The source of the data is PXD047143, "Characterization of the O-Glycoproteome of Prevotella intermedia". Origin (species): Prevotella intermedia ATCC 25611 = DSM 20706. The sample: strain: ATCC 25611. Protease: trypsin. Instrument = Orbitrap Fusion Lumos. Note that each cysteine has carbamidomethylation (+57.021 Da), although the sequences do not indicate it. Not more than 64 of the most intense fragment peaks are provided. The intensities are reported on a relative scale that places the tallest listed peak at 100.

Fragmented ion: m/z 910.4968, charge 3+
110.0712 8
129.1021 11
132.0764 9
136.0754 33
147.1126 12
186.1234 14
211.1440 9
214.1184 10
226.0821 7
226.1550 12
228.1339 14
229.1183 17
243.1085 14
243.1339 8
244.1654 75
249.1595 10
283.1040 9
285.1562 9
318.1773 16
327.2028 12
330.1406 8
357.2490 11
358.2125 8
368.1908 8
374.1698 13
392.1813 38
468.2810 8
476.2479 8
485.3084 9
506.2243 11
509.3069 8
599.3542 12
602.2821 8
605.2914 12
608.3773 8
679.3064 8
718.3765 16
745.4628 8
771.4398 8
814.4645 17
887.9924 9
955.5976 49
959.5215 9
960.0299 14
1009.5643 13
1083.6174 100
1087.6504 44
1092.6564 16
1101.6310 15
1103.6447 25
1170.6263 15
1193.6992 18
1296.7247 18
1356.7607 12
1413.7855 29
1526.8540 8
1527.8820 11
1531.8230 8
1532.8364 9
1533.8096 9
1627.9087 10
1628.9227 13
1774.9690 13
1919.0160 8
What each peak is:
147.1126: y1 +K
244.1654: y2 +P
357.2490: y3 +L
485.3084: y4 +Q
745.4628: y6 +FL
955.5976: y8 +PI
1092.6564: y9 +H
1193.6992: y10 +T
1356.7607: y11 +Y
1413.7855: y12 +G
1526.8540: y13 +L
1627.9087: y14 +T
814.4645: y14++
1774.9690: y15 +F
887.9924: y15++
959.5215: y16++ +E[Methyl]
129.1021: y1-H2O
226.1550: y2-H2O
468.2810: y4-NH3
285.1562: int(GNL)
327.2028: int(NLV)
330.1406: int(SNQ)
358.2125: int(PIF)
374.1698: int(E[Methyl]FT-H2O)
392.1813: int(E[Methyl]FT)
599.3542: int(PIFLQ)
110.0712: immonium H
136.0754: immonium Y
960.0299: y16++ iso1
1628.9227: y14 iso1
Leading candidate: VSNQGNLVE[Methyl]FTLGYTHPIFLQLPK
ID confidence: strong, 90%
PTMs: methylation on E9
Molecular formula: C128H197N31O35
Calculated mass: 2728.4588 Da
Precursor mass error: +3.6 ppm
Bonds covered: 14 of 23
Protein match: Large ribosomal subunit protein uL6 (rplF, A0A2A6EDS4)
Location: 100-123
Species: Prevotella intermedia
Precursor neutral mass: 2728.469 Da
Order not shown by the fragments: V1-V8, P17-I18, F19-L20